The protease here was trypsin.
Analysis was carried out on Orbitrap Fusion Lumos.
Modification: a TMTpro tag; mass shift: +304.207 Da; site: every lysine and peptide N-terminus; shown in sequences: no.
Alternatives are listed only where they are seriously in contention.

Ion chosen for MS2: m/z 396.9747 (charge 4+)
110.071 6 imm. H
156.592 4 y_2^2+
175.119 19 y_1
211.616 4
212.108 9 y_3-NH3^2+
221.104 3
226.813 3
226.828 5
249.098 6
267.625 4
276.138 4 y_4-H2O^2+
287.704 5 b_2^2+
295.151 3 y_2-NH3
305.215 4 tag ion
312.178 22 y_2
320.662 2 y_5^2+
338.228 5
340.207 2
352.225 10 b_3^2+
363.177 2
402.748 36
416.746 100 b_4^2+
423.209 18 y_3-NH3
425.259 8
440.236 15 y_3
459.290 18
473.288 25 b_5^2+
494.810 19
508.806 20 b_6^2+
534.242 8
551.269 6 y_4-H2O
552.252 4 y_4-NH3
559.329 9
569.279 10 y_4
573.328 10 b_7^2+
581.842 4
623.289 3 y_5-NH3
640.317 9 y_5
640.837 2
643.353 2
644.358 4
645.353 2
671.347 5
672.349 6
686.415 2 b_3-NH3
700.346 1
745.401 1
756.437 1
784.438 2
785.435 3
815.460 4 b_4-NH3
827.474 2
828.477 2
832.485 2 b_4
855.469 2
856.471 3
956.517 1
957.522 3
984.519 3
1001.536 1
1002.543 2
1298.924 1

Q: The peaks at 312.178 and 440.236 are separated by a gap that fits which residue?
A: The gap amounts to 128.058; the matching residue is glutamine (Q) at residue mass 128.059.

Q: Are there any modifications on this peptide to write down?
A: The answer is no.

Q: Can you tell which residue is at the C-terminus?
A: R, that is, arginine.

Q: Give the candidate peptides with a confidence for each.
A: LREEIAEQHR - 99%

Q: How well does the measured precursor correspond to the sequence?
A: m/z calculated: 396.9749. Resulting error: -0.5 ppm.

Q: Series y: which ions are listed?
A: y1, y2, y3, y4 and y5.